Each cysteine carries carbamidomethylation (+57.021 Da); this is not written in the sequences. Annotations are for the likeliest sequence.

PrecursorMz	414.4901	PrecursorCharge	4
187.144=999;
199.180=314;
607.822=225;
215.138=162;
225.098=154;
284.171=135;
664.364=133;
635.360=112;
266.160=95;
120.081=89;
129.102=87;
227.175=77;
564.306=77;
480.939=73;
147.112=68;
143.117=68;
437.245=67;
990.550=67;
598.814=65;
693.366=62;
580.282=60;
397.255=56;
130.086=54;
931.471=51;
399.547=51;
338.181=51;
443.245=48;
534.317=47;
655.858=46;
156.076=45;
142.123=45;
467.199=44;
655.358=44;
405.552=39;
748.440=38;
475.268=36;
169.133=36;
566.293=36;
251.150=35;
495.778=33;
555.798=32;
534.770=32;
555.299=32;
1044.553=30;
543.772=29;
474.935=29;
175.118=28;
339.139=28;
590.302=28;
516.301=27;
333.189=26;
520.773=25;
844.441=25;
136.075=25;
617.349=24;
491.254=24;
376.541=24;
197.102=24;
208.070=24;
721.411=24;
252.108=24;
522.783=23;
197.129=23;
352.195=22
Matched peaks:
y1 +K 147.112
y2 +H 284.171
y3 +I 397.255
y4 +H 534.317
y5 +T 635.360
y6 +I 748.440
y8 +NQ 990.550
y8++ 495.778
y9++ +H 564.306
y9+++ 376.541
y10++ +S 607.822
y10+++ 405.552
y11++ +L 664.364
y11+++ 443.245
y12+++ +L 480.939
b2 +TL 215.138
y1-H2O 129.102
y1-NH3 130.086
y2-H2O 266.160
y4-H2O 516.301
y5-H2O 617.349
y9-H2O++ 555.299
y9-NH3++ 555.798
y10-H2O++ 598.814
y11-H2O++ 655.358
y11-NH3++ 655.858
b2-H2O 197.129
a2 187.144
internal SH-CO 197.102
internal LL-CO 199.180
internal SH 225.098
internal LL 227.175
internal HI 251.150
internal HN 252.108
internal LSH 338.181
internal SHN 339.139
internal ITH 352.195
internal SHNQ 467.199
Peptide matches:
* TLLLSHNQITHIHK	0.99
Molecular formula: C74H123N23O20
Error: -0.1 ppm
Explained intensity: 78%
Taxon: Mus musculus

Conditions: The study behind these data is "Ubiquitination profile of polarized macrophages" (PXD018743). Organism(s): Mus musculus. Sample details: material: macrophages; treatment: interleukin-4; extract: K-ε-GG ubiquitin remnant peptide enrichment. The protease used was trypsin. Peptides were fragmented with HCD and the spectra were recorded on Q Exactive.